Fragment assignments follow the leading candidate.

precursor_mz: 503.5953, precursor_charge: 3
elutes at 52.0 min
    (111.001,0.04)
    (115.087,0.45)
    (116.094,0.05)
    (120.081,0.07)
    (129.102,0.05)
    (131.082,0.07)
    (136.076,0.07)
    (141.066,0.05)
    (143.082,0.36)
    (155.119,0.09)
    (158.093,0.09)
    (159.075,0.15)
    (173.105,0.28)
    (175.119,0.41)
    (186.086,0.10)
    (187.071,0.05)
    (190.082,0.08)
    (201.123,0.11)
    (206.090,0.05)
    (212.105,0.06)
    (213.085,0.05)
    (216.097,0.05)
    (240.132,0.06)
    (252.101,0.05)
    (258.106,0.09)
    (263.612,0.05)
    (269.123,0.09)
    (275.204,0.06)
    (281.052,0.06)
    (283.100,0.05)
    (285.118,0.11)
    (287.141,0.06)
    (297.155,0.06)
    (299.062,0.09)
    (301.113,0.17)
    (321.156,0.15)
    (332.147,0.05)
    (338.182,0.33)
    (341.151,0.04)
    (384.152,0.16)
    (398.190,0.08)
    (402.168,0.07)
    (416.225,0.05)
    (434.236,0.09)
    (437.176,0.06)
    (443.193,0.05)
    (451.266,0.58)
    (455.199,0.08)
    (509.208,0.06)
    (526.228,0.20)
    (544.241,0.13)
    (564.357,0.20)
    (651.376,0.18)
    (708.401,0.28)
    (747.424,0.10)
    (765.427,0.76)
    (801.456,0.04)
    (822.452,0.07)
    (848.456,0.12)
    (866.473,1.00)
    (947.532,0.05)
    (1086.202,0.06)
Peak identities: {"y1": 175.119, "y2": 338.182, "y3": 451.266, "y4": 564.357, "y5": 651.376, "y6": 708.401, "y7": 765.427, "y8": 866.473, "b2": 143.082, "b3": 258.106, "b5": 443.193, "b6": 544.241, "y1-NH3": 158.093, "y2-NH3": 321.156, "y3-NH3": 434.236, "y7-H2O": 747.424, "y8-H2O": 848.456, "y9-H2O": 947.532, "b6-H2O": 526.228, "a2": 115.087, "TG-CO internal": 131.082, "TG-H2O internal": 141.066, "TG internal": 159.075, "GQ internal": 186.086, "AD internal": 187.071, "TV internal": 201.123, "TGG internal": 216.097, "DGQ internal": 301.113, "imm Y": 136.076}
Proposed peptide: AADGQTVTGGSILYR
Assignment confidence: confident
Modified residues: none | Calculated mass: 1507.7631 Da | Share of listed intensity explained: 73% | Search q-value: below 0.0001 | Protein: Large ribosomal subunit protein bL27 (rpmA, P66135) | Residues: 33-47 | Protein's organism: Streptococcus pneumoniae | Measured neutral mass: 1507.764 Da | Order not fixed by the main ion series: G4-Q5

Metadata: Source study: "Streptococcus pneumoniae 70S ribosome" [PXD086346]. organism=Streptococcus pneumoniae TIGR4. enzyme=trypsin. Acquisition was done on Q Exactive HF.